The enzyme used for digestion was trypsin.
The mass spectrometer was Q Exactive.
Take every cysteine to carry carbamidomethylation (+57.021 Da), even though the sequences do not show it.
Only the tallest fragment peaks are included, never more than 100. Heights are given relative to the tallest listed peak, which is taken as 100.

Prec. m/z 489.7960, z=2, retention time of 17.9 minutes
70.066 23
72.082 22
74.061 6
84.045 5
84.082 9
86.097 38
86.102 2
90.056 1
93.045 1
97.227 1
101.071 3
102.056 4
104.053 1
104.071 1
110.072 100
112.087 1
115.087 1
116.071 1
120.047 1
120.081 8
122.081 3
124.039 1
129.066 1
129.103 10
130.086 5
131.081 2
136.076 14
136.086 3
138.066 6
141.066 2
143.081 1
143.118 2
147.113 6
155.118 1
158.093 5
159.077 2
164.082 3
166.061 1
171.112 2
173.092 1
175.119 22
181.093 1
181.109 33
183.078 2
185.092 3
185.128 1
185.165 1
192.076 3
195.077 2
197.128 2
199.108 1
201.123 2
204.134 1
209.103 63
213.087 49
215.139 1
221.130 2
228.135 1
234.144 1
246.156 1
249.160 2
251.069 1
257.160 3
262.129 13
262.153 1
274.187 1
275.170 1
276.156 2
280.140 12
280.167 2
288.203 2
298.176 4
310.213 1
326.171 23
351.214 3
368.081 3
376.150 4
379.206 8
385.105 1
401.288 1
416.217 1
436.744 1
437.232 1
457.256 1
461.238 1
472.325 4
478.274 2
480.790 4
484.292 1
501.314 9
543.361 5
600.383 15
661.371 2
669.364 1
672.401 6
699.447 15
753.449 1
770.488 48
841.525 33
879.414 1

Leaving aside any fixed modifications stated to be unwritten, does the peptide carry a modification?
Negative.

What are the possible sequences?
HAAVVGGLVR (prob. 0.99)

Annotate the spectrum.
175.119,y1+
274.187,y2+
501.314,y5+
600.383,y6+
699.447,y7+
770.488,y8+
841.525,y9+
209.103,b2+
280.140,b3+
379.206,b4+
478.274,b5+
158.093,y1-NH3+
257.160,y2-NH3+
484.292,y5-NH3+
262.129,b3-H2O+
181.109,a2+
351.214,a4+
480.790,parent-H2O++
115.087,int AA-CO
143.081,int AA
143.118,int AV-CO
171.112,int AV
228.135,int GGL
72.082,imm. V
86.097,imm. L/I
110.072,imm. H
112.087,imm. R-NH3

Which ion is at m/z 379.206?
Ion b4+ is the peak at m/z 379.206: the first 4 residues (HAAV), charge 1+.

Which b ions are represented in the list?
b2, b3, b4 and b5.

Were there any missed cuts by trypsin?
There are none.